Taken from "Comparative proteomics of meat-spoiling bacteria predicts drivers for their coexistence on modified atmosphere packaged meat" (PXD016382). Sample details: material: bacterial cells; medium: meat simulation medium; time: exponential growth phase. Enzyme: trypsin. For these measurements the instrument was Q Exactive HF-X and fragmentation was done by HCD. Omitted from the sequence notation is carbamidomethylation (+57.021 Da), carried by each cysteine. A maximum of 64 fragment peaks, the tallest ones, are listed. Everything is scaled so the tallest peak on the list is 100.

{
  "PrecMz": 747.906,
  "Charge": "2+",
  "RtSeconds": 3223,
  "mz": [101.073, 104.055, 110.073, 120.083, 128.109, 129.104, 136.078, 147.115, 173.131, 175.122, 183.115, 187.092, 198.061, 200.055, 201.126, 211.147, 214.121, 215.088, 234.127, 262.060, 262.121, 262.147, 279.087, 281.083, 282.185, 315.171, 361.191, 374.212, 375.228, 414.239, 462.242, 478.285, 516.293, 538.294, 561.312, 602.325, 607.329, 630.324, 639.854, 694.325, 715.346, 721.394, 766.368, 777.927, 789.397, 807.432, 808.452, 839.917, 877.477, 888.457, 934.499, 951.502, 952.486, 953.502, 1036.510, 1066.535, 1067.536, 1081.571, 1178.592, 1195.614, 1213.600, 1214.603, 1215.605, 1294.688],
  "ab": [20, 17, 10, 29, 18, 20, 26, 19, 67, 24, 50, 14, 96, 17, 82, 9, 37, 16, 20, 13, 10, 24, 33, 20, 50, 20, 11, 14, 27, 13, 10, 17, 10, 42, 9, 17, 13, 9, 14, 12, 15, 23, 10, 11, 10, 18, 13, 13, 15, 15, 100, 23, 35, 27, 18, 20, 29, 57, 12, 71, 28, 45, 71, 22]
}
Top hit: VTVNFGEPIYLDK
How sure: high, 99%
Other contenders: n/a
Chemical formula: C70H107N15O21 | Explained intensity: 51% | Bond coverage: 8 of 12 | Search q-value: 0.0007 | Source protein: 1-acyl-sn-glycerol-3-phosphate acyltransferase (RAK27_05735, A0AAW9JXD2)
Peak identities:
imm F: 120.083
y1-18: 129.104
imm Y: 136.078
y1: 147.115
a2: 173.131
b2-18: 183.115
b2: 201.126
int(PI): 211.147
int(VN): 214.121
int(NF-28): 234.127
int(NF): 262.121
b3-18: 282.185
int(TVN): 315.171
int(VNF): 361.191
int(PIY): 374.212
y3: 375.228
b4: 414.239
int(TVNF): 462.242
y4: 538.294
b5: 561.312
int(PIYLD): 602.325
y7: 877.477
y8: 934.499
y9: 1081.571
y10-17: 1178.592
y10: 1195.614
y11: 1294.688
Further peaks fit a co-eluting peptide: M(+15.99)MFDGSSIEGFVR (2+, m/z 746.34): y1 175.122, b2 279.087, y4 478.285, y5 607.329, y9 951.502, y10 1066.535, y11 1213.600